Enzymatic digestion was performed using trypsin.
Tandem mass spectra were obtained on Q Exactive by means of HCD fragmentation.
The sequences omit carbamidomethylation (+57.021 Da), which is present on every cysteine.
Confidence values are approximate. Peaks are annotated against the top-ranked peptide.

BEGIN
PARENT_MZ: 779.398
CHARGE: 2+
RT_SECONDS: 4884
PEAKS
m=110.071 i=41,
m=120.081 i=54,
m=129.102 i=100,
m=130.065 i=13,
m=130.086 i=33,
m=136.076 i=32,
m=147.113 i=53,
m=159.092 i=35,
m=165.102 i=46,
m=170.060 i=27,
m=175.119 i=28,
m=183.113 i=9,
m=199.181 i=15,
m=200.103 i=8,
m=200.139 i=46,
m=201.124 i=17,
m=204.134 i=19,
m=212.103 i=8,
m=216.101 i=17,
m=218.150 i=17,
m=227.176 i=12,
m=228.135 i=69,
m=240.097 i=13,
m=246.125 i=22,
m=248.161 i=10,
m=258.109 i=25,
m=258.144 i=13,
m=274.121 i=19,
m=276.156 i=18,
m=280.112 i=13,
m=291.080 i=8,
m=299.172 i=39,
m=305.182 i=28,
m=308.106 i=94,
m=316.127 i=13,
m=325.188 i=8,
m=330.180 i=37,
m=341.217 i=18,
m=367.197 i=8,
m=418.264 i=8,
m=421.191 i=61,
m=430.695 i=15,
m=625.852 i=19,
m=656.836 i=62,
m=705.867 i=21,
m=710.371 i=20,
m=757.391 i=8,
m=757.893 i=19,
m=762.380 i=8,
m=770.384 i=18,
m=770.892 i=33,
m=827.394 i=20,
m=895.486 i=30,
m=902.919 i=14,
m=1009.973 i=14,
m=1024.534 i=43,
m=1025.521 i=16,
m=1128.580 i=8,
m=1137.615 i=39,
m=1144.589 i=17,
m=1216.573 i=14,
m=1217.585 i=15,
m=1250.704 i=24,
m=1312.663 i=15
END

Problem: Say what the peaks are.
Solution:
y1-H2O 129.10
b2 308.11
b3 421.19
F immonium 120.08
y1 147.11
y2-H2O 200.14
y9 1024.53
y10 1137.62
parent-NH3²⁺ 770.89
y1-NH3 130.09
Y immonium 136.08
y8 895.49
y3 305.18
y11 1250.70
y12²⁺ 705.87
y6 710.37
y11²⁺ 625.85
y2-NH3 201.12
y2 218.15
a2 280.11
y4 418.26

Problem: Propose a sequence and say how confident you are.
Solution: FCLLEGKYEISAK (very likely, 90%)

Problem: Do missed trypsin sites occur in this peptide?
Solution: n = 1; after K7.

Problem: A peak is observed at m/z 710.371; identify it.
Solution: The m/z 710.371 peak is y6, meaning the last 6 residues (YEISAK), charge 1+.

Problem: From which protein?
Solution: Glutathione S-transferase omega (NEMVEDRAFT_v1g210927, A7SEA2), residues 218 to 230.